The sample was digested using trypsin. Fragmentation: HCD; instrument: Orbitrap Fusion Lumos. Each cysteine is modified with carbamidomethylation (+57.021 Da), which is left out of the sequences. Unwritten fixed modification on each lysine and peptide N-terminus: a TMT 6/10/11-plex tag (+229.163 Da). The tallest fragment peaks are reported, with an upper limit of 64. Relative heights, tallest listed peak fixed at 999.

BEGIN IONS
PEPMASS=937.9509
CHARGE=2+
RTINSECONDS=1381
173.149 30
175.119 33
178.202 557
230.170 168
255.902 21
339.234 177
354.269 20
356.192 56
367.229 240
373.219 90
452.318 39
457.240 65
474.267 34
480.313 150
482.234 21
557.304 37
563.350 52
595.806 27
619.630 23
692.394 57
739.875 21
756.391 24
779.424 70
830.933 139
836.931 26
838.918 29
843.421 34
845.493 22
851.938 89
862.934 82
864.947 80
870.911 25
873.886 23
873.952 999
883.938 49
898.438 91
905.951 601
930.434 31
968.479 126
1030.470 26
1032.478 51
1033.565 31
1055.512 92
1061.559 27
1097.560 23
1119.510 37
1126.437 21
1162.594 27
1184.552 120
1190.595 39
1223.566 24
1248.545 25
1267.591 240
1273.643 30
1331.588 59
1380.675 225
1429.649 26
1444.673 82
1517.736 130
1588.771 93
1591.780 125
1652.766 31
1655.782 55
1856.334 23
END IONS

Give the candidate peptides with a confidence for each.
HLM[Oxidation]ESPANEM[Oxidation]TPTR - 99%

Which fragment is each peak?
175.12: y1 +R, 373.22: y3 +PT, 474.27: y4 +T, 1032.48: y9, 1119.51: y10 +S, 1248.55: y11 +E, 367.23: b1 +H, 480.31: b2 +L, 756.39: b4 +M[Oxidation]E, 843.42: b5 +S, 356.19: y3-NH3, 457.24: y4-NH3, 557.30: y5-CH4SO, 968.48: y9-CH4SO, 1055.51: y10-CH4SO, 1184.55: y11-CH4SO, 1331.59: y12-CH4SO, 1444.67: y13-CH4SO, 563.35: b3-CH4SO, 692.39: b4-CH4SO, 779.42: b5-CH4SO, 1061.56: b8-CH4SO, 1190.60: b9-CH4SO, 339.23: a1, 452.32: a2, 905.95: precursor-CH4SO++, 230.17: cleaved tag

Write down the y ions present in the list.
y1, y3, y4, y9, y10 and y11.

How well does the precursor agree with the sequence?
Calculation gives m/z 937.9505, hence an error of +0.4 ppm.

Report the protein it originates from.
Cytosol aminopeptidase (Lap3, Q9CPY7), residues 201 to 214.

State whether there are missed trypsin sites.
The peptide contains none.